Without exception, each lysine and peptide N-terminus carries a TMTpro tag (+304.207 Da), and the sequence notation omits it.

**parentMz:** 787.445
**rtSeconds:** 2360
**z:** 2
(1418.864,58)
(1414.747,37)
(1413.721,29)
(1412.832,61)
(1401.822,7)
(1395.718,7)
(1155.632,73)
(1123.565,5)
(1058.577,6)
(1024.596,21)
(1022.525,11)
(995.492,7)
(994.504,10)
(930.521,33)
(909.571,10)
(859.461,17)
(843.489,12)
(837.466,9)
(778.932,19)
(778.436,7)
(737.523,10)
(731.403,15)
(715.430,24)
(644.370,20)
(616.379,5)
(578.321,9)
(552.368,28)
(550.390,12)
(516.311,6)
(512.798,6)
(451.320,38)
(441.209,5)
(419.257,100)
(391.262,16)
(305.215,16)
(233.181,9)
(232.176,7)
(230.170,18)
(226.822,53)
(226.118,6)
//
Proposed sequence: NPQSQYTK
Estimated confidence: 99%
Modifications: only the fixed ones; Bonds covered: 7 of 7; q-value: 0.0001; Species: Bdellovibrio bacteriovorus; Precursor neutral mass: 1572.875 Da; Residues whose order the peaks leave open: none
Fragment assignments: 451.320 -> y1; 552.368 -> y2; 715.430 -> y3; 843.489 -> y4; 930.521 -> y5; 1058.577 -> y6; 1155.632 -> y7; 578.321 -> y7(2+); 419.257 -> b1; 516.311 -> b2; 644.370 -> b3; 731.403 -> b4; 859.461 -> b5; 1022.525 -> b6; 1123.565 -> b7; 391.262 -> a1; 616.379 -> a3; 778.436 -> precursor-H2O(2+); 778.932 -> precursor-NH3(2+); 226.118 -> int PQ; 441.209 -> int PQSQ; 305.215 -> cleaved tag

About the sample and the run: Sample source (organism): Bdellovibrio bacteriovorus HD100. Conditions of this sample: strain: HD100 and K-12 MG1655; material: cell pellet; genotype: wild type; medium: Ca/HEPES buffer. Proteolysis: trypsin. Source instrument: Orbitrap Fusion Lumos.